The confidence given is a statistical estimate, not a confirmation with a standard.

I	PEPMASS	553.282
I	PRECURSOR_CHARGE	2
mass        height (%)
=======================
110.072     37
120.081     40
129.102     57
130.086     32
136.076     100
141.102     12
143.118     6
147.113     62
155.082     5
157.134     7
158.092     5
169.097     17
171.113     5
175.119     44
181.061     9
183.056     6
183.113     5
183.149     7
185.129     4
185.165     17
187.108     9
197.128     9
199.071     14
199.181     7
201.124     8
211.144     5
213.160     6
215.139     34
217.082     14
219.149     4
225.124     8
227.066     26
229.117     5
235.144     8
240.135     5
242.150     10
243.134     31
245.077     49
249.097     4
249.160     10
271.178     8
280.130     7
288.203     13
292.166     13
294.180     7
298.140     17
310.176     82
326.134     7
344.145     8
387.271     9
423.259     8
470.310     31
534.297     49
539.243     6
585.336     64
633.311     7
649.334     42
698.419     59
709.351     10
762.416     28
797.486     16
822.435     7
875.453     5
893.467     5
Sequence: EDVLDM[Oxidation]VIR - firm
PTMs: oxidation on M6
Explained intensity: 34%
Explained peaks:
mz,ion
585.336,y(5)-CH4SO+
698.419,y(6)-CH4SO+
245.077,b(2)+
175.119,y(1)+
649.334,y(5)+
470.310,y(4)-CH4SO+
762.416,y(6)+
227.066,b(2)-H2O+
797.486,y(7)-CH4SO+
217.082,a(2)+
288.203,y(2)+
387.271,y(3)+
271.178,y(2)-NH3+
344.145,b(3)+
326.134,b(3)-H2O+
158.092,y(1)-NH3+

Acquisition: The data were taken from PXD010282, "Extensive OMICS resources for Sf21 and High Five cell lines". The study's record names Spodoptera frugiperda and Trichoplusia ni. Experimental condition: strain: Sf21; material: cells; extract: tryptic peptides, high pH reversed-phase prefractionated; method: MaxQuant Andromeda peak list, HCD FTMS. The peptides result from digestion with trypsin. The software merged each recognised isotope cluster into one peak at charge 1.